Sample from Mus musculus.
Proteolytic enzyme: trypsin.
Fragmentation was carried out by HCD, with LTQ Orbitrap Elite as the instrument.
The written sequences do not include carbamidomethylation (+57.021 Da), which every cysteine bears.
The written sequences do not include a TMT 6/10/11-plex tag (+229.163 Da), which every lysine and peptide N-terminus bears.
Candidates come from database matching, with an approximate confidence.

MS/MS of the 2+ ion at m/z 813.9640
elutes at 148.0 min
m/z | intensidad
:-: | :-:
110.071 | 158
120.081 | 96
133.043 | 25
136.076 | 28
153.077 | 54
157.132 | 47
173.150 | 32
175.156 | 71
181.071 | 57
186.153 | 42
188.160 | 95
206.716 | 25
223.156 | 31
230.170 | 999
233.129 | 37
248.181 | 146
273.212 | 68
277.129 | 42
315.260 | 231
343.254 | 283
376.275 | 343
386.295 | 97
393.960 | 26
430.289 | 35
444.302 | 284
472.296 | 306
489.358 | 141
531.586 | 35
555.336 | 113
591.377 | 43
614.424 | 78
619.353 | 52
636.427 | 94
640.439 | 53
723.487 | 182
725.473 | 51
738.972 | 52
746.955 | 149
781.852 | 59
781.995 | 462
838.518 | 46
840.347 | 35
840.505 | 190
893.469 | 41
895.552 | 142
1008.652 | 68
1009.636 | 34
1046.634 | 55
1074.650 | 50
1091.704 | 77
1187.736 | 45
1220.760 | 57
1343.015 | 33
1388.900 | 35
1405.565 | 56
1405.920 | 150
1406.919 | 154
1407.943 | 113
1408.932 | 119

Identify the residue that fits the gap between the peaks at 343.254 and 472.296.
The distance between the peaks is 129.042, which fits the residue mass of glutamate (E), 129.043.

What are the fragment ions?
376.28	y1
489.36	y2
636.43	y3
343.25	b1
472.30	b2
555.34	b3-64
315.26	a1
444.30	a2
120.08	imm. F
230.17	whole tag

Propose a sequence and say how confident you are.
LEM[Oxidation]LGDSFLK (99%)

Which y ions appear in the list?
y1, y2 and y3.

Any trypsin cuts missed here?
Count: 0.

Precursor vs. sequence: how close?
Compared with the calculated m/z (813.9625), the error amounts to +1.9 ppm.